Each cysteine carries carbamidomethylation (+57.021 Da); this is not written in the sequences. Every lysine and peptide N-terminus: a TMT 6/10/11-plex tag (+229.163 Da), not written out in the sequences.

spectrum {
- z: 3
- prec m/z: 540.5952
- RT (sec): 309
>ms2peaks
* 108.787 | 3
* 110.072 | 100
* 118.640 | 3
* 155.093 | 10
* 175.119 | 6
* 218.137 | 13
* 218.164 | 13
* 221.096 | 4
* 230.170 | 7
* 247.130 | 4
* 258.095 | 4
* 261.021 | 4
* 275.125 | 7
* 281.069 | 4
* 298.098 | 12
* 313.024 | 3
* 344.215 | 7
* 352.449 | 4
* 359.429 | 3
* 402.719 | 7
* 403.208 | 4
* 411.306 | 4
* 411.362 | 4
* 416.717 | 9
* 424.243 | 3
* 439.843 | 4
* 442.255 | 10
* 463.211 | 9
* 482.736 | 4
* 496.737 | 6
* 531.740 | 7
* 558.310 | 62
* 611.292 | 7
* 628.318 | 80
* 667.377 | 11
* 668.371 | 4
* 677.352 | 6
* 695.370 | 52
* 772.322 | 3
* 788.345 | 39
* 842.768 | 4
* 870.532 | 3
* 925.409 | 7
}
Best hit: NVDHHCPQNNR, 0.99
Mods: only the fixed ones; Elemental formula: C62[13C]4H103N24[15N]O21S; Bond coverage: 7 of 10; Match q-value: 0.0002; Precursor neutral mass: 1618.764 Da
Interpreted peaks:
mz,ion
175.12,y1 +R
403.21,y3 +NN
628.32,y5 +PQ
788.35,y6 +C
925.41,y7 +H
463.21,y7(2+)
531.74,y8(2+) +H
344.22,b1 +N
558.31,b3 +VD
695.37,b4 +H
416.72,b5(2+) +H
496.74,b6(2+) +C
611.29,y5-NH3
677.35,b4-H2O
667.38,a4
247.13,HH-CO internal
275.13,HH internal
298.10,HC internal
110.07,immonium H
230.17,whole tag

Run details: Biological source: Rattus norvegicus. Sample conditions: material: adenohypophysis; multiplexed conditions: negative control and GnRH (gonadorelin) treated. Protease: trypsin. Data were collected with HCD fragmentation on Q Exactive HF.